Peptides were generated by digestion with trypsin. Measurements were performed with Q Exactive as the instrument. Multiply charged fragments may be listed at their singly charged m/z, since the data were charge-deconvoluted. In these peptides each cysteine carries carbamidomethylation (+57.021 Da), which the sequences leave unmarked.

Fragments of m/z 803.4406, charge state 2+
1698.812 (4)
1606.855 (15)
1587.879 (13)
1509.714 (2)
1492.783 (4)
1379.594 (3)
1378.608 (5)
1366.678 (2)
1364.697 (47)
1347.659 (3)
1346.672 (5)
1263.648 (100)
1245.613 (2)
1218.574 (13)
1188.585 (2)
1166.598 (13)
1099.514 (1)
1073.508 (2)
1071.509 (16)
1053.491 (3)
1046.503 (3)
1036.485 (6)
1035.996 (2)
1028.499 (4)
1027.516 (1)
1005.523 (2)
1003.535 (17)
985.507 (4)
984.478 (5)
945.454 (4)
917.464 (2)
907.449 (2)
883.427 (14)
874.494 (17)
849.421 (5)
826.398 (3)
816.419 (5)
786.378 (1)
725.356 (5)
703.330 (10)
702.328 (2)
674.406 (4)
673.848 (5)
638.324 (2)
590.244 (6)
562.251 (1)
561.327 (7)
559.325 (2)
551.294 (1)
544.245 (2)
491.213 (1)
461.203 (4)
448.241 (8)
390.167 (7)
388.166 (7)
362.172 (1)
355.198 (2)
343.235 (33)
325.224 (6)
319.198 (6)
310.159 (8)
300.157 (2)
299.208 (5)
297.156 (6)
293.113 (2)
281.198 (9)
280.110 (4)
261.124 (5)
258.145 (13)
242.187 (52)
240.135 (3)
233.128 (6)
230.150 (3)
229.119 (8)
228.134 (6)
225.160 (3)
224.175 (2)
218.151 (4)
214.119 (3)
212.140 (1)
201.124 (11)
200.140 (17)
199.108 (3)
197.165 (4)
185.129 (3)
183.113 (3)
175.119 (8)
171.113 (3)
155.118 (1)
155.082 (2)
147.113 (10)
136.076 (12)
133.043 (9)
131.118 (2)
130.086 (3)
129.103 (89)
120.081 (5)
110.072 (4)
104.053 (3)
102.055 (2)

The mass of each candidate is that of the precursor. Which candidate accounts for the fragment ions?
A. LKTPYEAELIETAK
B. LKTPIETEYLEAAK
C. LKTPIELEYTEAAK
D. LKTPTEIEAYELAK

A.

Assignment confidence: 99%
Fragment annotation: imm. E = 102.055; y1-18 = 129.103; y1-17 = 130.086; imm. Y = 136.076; y1 = 147.113; int. TP-28 = 171.113; int. TP = 199.108; y2-18 = 200.140; y2-17 = 201.124; int. KT-18 = 212.140; y2 = 218.151; b2-18 = 224.175; b2-17 = 225.160; int. KT = 230.150; int. PY-28 = 233.128; b2 = 242.187; int. PY = 261.124; int. YE = 293.113; y3 = 319.198; b3-18 = 325.224; b3 = 343.235; int. TPY = 362.172; int. PYE = 390.167; y4 = 448.241; int. PYEA = 461.203; int. TPYE = 491.213; y5 = 561.327; int. PYEAE = 590.244; y12-18^2 = 673.848; y6 = 674.406; int. PYEAEL = 703.330; y8 = 874.494; y9 = 1003.535; y10 = 1166.598; y11 = 1263.648; y12-17 = 1347.659; y12 = 1364.697; y13 = 1492.783